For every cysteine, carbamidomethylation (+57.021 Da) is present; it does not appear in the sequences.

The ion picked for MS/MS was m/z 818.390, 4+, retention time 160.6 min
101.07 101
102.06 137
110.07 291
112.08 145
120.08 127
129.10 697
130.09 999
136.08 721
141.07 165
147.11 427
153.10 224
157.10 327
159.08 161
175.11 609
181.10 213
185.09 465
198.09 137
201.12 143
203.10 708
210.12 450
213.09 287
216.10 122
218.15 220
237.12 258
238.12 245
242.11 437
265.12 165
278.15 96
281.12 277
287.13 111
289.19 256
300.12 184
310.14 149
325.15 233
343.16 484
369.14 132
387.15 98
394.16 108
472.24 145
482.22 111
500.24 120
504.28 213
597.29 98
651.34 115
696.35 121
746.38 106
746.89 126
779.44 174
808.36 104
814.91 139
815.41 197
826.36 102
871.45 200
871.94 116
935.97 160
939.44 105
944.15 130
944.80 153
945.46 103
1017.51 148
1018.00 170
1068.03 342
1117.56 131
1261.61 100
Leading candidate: TTGT[Phospho]PPDSSLVTYELHSRPEQDKFSQAAK, 50%; or TTGTPPDS[Phospho]SLVTYELHSRPEQDKFSQAAK, 25%; or TTGTPPDSS[Phospho]LVTYELHSRPEQDKFSQAAK, 15%
These differ only in where the modification sits.
Species: Homo sapiens
Peak labels, taking the likeliest candidate: 101.07 -> Q immonium, 102.06 -> E immonium, 110.07 -> H immonium, 120.08 -> F immonium, 129.10 -> y1-H2O, 130.09 -> y1-NH3, 136.08 -> Y immonium, 141.07 -> int TG-H2O, 147.11 -> y1, 159.08 -> int TG, 175.11 -> a2, 185.09 -> b2-H2O, 198.09 -> int SQ-H2O, 201.12 -> y2-NH3, 203.10 -> b2, 213.09 -> int PD, 216.10 -> int SQ, 218.15 -> y2, 237.12 -> int TY-CO, 242.11 -> b3-H2O, 265.12 -> int TY, 287.13 -> int SQA, 289.19 -> y3, 300.12 -> int PDS, 310.14 -> int PPD, 343.16 -> b4-H3PO4, 387.15 -> int PDSS, 394.16 -> int TYE, 500.24 -> int PDSSL, 504.28 -> y5, 597.29 -> int PPDSSL, 651.34 -> y6, 746.38 -> y13++, 746.89 -> y13++ 13C, 779.44 -> y7, 814.91 -> y14++, 815.41 -> y14++ 13C, 826.36 -> b9-H3PO4, 871.45 -> y15++, 935.97 -> y16++, 939.44 -> b10-H3PO4, 944.15 -> y25+++, 1017.51 -> y17++, 1068.03 -> y18++, 1117.56 -> y19++, 1261.61 -> b23-H3PO4++

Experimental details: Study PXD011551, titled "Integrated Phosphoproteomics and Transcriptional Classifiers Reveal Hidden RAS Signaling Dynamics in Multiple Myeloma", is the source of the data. This sample is of Homo sapiens origin. Sample conditions: health: multiple myeloma; strain: MM.1S; extract: phosphopeptide enrichment (Fe3+-IMAC). The proteins underwent trypsin digestion. Spectra were acquired by HCD fragmentation; the instrument was Q Exactive Plus.